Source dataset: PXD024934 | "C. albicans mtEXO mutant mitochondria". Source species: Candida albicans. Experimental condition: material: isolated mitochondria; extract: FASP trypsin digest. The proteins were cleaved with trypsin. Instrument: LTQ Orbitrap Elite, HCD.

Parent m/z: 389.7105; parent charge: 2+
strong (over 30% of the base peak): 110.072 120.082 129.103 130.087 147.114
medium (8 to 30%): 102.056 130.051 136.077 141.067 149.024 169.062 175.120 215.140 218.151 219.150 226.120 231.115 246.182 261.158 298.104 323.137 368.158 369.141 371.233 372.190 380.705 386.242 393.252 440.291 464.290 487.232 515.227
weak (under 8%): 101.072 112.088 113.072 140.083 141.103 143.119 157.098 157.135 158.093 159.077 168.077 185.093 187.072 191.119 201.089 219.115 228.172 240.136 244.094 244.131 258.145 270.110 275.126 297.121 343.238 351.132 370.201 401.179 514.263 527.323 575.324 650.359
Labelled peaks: 101.07 (a1), 102.06 (immonium E), 120.08 (immonium F), 129.10 (y1-H2O), 130.09 (y1-NH3), 147.11 (y1), 158.09 (a2), 159.08 (int(GE-CO)), 168.08 (b2-H2O), 169.06 (b2-NH3), 187.07 (int(GE)), 191.12 (int(AF-CO)), 201.09 (int(EA)), 219.12 (int(AF)), 228.17 (y2-H2O), 246.18 (y2), 297.12 (b3-H2O), 298.10 (b3-NH3), 368.16 (b4-H2O), 369.14 (b4-NH3), 380.71 (p-H2O++), 393.25 (y3), 464.29 (y4), 515.23 (b5-H2O), 575.32 (y5-H2O), 650.36 (y6)
Ranking: {"QGEAFVK": "firm"}
PTMs: none
Formula: C35H55N9O11
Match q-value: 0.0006
Source protein: NAD(P)H quinone oxidoreductase YCP4 (YCP4, A0A1D8PT03)
Protein positions: 188-194
Neutral mass: 777.406 Da
Order not shown by the fragments: G2-E3